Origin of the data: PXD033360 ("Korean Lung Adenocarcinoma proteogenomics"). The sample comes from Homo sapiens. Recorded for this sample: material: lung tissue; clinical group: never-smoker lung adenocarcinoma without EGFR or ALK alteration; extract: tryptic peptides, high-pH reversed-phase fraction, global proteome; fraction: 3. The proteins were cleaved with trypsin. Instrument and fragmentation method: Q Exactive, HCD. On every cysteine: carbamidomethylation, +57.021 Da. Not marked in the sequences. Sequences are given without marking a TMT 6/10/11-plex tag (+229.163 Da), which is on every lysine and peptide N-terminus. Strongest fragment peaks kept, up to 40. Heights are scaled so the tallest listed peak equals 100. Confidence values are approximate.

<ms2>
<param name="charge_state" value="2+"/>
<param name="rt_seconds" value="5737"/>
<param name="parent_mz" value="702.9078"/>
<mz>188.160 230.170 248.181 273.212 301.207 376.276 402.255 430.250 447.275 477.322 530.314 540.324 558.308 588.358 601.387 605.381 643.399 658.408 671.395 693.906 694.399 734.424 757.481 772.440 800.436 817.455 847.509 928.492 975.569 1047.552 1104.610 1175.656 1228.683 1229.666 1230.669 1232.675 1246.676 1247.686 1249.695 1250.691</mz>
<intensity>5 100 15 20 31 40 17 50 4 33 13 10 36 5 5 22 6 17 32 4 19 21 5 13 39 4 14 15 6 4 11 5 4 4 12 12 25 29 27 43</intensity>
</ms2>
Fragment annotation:
376.276 y1+ +K
477.322 y2+ +T
605.381 y3+ +Q
734.424 y4+ +E
847.509 y5+ +L
975.569 y6+ +Q
1104.610 y7+ +E
301.207 b1+ +A
430.250 b2+ +E
558.308 b3+ +Q
671.395 b4+ +L
800.436 b5+ +E
928.492 b6+ +Q
588.358 y3-NH3+
273.212 a1+
402.255 a2+
530.314 a3+
643.399 a4+
772.440 a5+
693.906 precursor-H2O++
694.399 precursor-NH3++
230.170 tag ion
Suggested sequence: AEQLEQTK
Certainty: 99%
Mods: only the fixed ones; Chemical formula: C55[13C]8H107N13[15N]2O20; Theoretical neutral mass: 1403.8026 Da; Mass error: -1.1 ppm; Intensity explained: 71%; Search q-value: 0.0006; Source protein: Myosin-9 (MYH9, P35579); Residues: 1202-1209; Observed mass: 1403.801 Da; Order taken from the database: none